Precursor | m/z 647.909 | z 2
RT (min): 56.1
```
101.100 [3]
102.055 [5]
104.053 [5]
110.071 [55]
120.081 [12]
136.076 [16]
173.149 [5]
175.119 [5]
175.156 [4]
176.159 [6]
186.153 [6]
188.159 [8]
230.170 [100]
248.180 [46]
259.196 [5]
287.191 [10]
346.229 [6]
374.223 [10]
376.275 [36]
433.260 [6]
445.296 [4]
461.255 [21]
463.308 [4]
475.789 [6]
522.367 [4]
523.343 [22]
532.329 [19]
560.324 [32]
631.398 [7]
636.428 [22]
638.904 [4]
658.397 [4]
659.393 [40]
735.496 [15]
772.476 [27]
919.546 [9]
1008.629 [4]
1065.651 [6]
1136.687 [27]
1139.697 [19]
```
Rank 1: (tmt)-GSSVVLFK(tmt) (prob. 99%)
Modifications: a TMT 6/10/11-plex tag on the N-terminus and a TMT 6/10/11-plex tag on K8 | Formula: C55[13C]8H105N11[15N]2O15 | Intensity explained: 63% | Organism: Oreochromis niloticus | Residues whose order the peaks leave open: none
Fragment matches:
| m/z | ion |
|---|---|
| 230.170 | cleaved tag |
| 659.393 | b_5 |
| 376.275 | y_1 |
| 560.324 | b_4 |
| 772.476 | b_6 |
| 523.343 | y_2 |
| 636.428 | y_3 |
| 461.255 | b_3 |
| 532.329 | a_4 |
| 735.496 | y_4 |
| 120.081 | Imm-F |
| 287.191 | b_1 |
| 374.223 | b_2 |
| 919.546 | b_7 |
| 631.398 | a_5 |
| 346.229 | a_2 |
| 433.260 | a_3 |
| 259.196 | a_1 |
| 638.904 | precursor-H2O²⁺ |
| 1008.629 | y_7 |

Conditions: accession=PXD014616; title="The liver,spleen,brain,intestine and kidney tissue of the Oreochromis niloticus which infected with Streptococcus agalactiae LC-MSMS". The biological source of the sample is Oreochromis niloticus niloticus. enzyme=trypsin. The instrument in this experiment was Q Exactive; ions were fragmented by HCD.